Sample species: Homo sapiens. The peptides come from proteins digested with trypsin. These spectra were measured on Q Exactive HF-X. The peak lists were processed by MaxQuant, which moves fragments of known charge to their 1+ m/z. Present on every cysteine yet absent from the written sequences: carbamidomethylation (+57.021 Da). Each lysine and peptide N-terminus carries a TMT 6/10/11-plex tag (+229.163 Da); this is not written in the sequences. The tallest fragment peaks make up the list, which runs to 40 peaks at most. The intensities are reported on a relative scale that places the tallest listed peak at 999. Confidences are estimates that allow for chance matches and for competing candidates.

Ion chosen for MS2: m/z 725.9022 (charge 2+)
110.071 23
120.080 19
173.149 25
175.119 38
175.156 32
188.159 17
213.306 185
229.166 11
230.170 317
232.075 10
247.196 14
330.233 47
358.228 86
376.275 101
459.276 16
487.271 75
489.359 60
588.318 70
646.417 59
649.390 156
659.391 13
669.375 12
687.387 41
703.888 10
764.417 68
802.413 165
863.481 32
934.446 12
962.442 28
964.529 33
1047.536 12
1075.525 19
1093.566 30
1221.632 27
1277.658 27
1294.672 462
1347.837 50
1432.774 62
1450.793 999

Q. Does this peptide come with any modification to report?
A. None.

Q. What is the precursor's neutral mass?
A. It comes to 1449.790 Da, via (m/z − 1.00728) × 2.

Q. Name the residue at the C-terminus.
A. K, lysine.

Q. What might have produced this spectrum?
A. QETVDCLK 0.99

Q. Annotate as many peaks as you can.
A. 1450.793: precursor; 230.170: tag ion; 802.413: b5; 649.390: y3; 376.275: y1; 358.228: b1; 487.271: b2; 588.318: b3; 764.417: y4; 489.359: y2; 330.233: a1; 687.387: b4; 964.529: y6; 863.481: y5; 1093.566: y7; 962.442: b6; 1075.525: b7; 459.276: a2; 659.391: a4; 1047.536: a7; 934.446: a6; 669.375: b4-H2O

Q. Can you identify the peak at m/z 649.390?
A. m/z 649.390 is labelled y3, which refers to the last 3 residues (CLK), charge 1+.

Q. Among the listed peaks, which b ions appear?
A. b1, b2, b3, b4, b5, b6 and b7.

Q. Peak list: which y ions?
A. y1, y2, y3, y4, y5, y6 and y7.